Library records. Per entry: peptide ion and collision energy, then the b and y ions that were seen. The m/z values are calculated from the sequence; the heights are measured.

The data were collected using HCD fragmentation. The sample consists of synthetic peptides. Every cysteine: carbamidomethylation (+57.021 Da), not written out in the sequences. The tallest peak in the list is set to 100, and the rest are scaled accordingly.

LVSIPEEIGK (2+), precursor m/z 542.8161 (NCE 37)
672.356 [100%] = y6+
213.160 [37%] = b2+
317.218 [21%] = y3+
872.472 [21%] = y8+
300.192 [16%] = b3+
446.261 [16%] = y4+
204.134 [13%] = y2+
336.682 [7%] = y6++
575.304 [5%] = y5+
147.113 [4%] = y1+
785.440 [4%] = y7+
971.541 [2%] = y9+

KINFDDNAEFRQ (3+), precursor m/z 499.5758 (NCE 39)
450.246 [100%] = y3+
579.289 [45%] = y4+
147.076 [24%] = y1+
303.178 [16%] = y2+
650.326 [16%] = y5+
733.352 [14%] = b6+
618.325 [12%] = b5+
356.229 [11%] = b3+
503.298 [9%] = b4+
847.394 [8%] = b7+
242.186 [7%] = b2+
764.369 [4%] = y6+
225.627 [2%] = y3++
918.432 [2%] = b8+

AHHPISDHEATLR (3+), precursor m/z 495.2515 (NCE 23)
638.326 [100%] = y11++
569.796 [75%] = y10++
209.103 [48%] = b2+
346.162 [23%] = b3+
363.698 [9%] = y6++
512.733 [8%] = b9++
460.288 [7%] = y4+
589.330 [7%] = y5+
175.119 [5%] = y1+
448.212 [4%] = b8++
758.358 [4%] = b7+
464.728 [3%] = y8++
928.448 [3%] = y8+
548.252 [2%] = b10++
726.389 [2%] = y6+
1041.532 [2%] = y9+
1138.585 [2%] = y10+
421.212 [1%] = y7++

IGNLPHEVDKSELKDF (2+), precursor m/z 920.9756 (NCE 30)
285.156 [100%] = b3+
722.359 [35%] = y12++
409.208 [33%] = y3+
780.923 [32%] = b14++
1443.711 [27%] = y12+
838.436 [24%] = b15++
398.240 [14%] = b4+
866.462 [13%] = y7+
975.489 [13%] = b9+
1432.743 [13%] = b13+
522.292 [11%] = y4+
716.875 [11%] = b13++
761.394 [11%] = b7+
1319.659 [11%] = b12+
660.333 [10%] = b12++
860.462 [10%] = b8+
632.352 [8%] = b6+
673.833 [8%] = y11++
1080.557 [8%] = y9+
171.113 [6%] = b2+
651.335 [6%] = y5+
864.434 [6%] = y15++
981.489 [6%] = y8+
1209.600 [6%] = y10+
1346.659 [6%] = y11+
738.367 [5%] = y6+
778.901 [5%] = y13++
1103.584 [5%] = b10+
495.293 [3%] = b5+
281.113 [2%] = y2+
835.923 [2%] = y14++
1190.616 [2%] = b11+

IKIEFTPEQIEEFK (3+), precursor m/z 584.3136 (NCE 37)
294.181 [100%] = y2+
552.266 [71%] = y4+
665.350 [68%] = y5+
793.409 [46%] = y6+
147.113 [43%] = y1+
1019.504 [41%] = y8+
510.256 [39%] = y8++
922.452 [35%] = y7+
423.224 [32%] = y3+
732.429 [32%] = b6+
242.186 [24%] = b2+
355.270 [13%] = b3+
631.381 [12%] = b5+
484.313 [9%] = b4+
958.524 [8%] = b8+
1086.583 [5%] = b9+
366.718 [3%] = b6++
415.245 [2%] = b7++
1120.552 [2%] = y9+
1267.620 [1%] = y10+

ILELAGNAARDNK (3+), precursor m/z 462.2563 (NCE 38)
916.460 [100%] = y9+
147.113 [94%] = y1+
845.422 [90%] = y8+
674.358 [71%] = y6+
227.175 [53%] = b2+
261.156 [45%] = y2+
788.401 [40%] = y7+
603.321 [39%] = y5+
458.733 [30%] = y9++
515.275 [28%] = y10++
1029.544 [24%] = y10+
423.215 [21%] = y8++
356.218 [16%] = b3+
532.284 [9%] = y4+
376.183 [6%] = y3+

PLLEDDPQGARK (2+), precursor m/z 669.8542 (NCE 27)
656.384 [100%] = y6+
683.325 [62%] = b6+
211.144 [35%] = b2+
1128.564 [35%] = y10+
564.786 [31%] = y10++
1015.480 [23%] = y9+
771.411 [19%] = y7+
324.228 [15%] = b3+
568.298 [15%] = b5+
621.328 [15%] = y11++
886.438 [15%] = y8+
453.271 [12%] = b4+
431.272 [4%] = y4+
1241.648 [4%] = y11+

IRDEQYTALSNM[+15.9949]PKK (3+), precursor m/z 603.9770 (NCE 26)
720.371 [100%] = y6+
642.321 [67%] = b5+
833.455 [67%] = y7+
453.719 [58%] = b7++
904.492 [50%] = y8+
977.469 [50%] = b8+
805.384 [42%] = b6+
417.231 [33%] = y7++
452.750 [25%] = y8++
503.273 [25%] = y9++
633.339 [25%] = y5+
147.113 [17%] = y1+
321.664 [17%] = b5++
360.689 [17%] = y6++
372.261 [17%] = y3+
403.196 [17%] = b6++
489.238 [17%] = b8++
589.296 [17%] = b10++
906.432 [17%] = b7+
1005.540 [17%] = y9+

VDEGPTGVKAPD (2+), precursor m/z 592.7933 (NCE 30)
231.098 [100%] = y2+
215.103 [39%] = b2+
954.489 [30%] = b10+
430.230 [27%] = y4+
784.420 [23%] = y8+
841.441 [23%] = y9+
392.714 [22%] = y8++
586.320 [15%] = y6+
302.135 [13%] = y3+
344.145 [12%] = b3+
755.357 [12%] = b8+
1085.511 [12%] = y11+
687.367 [9%] = y7+
970.484 [8%] = y10+
401.167 [7%] = b4+
529.298 [6%] = y5+
134.045 [5%] = y1+
883.452 [4%] = b9+

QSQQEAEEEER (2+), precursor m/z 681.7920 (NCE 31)
762.326 [100%] = y6+
891.369 [80%] = y7+
1019.428 [58%] = y8+
691.289 [52%] = y5+
562.247 [45%] = y4+
304.162 [33%] = y2+
1147.486 [31%] = y9+
433.204 [23%] = y3+
344.156 [20%] = b3+
216.098 [19%] = b2+
175.119 [18%] = y1+
1234.518 [13%] = y10+

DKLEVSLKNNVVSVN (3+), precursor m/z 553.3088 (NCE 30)
133.061 [100%] = y1+
585.324 [18%] = b5+
571.314 [17%] = b10++
232.129 [13%] = y2+
620.848 [13%] = b11++
486.256 [9%] = b4+
244.129 [8%] = b2+
713.899 [7%] = b13++
785.440 [7%] = b7+
357.213 [6%] = b3+
672.356 [6%] = b6+
319.161 [5%] = y3+
670.383 [4%] = b12++
913.535 [3%] = b8+
514.293 [2%] = b9++

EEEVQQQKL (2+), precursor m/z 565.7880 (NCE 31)
644.373 [100%] = y5+
260.197 [87%] = y2+
743.441 [82%] = y6+
872.484 [78%] = y7+
259.092 [55%] = b2+
516.314 [44%] = y4+
388.135 [36%] = b3+